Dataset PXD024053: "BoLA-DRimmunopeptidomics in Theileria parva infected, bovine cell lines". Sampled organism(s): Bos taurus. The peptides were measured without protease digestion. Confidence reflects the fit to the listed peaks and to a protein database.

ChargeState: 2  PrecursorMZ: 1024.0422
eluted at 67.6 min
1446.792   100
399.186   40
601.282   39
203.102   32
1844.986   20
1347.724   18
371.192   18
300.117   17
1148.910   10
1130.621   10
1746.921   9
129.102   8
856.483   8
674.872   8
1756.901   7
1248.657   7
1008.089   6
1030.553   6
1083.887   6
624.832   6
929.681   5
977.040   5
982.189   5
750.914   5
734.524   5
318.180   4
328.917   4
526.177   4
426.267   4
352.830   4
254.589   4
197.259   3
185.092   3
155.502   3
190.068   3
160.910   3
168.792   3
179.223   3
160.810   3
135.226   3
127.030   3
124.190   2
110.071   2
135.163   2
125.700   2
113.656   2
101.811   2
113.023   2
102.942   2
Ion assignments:
- y2-18, 185.092
- y2, 203.102
- int. PSD, 300.117
- b3, 318.180
- y4-18, 399.186
- y6, 601.282
- b11^2, 624.832
- b8, 856.483
- b11, 1248.657
- b12, 1347.724
- b13, 1446.792
- b17, 1844.986
Suggested sequence: GIFPEKAITYQVVPSDVPS (90%)
Molecular formula: C95H147N21O29
Theoretical neutral mass: 2046.0674 Da
Backbone bonds with an ion: 6 of 18
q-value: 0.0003
Species: Bos taurus
Neutral mass: 2046.070 Da
Residues whose order the peaks leave open: G1-F3, P4-I8, T9-Q11, P14-V17, P18-S19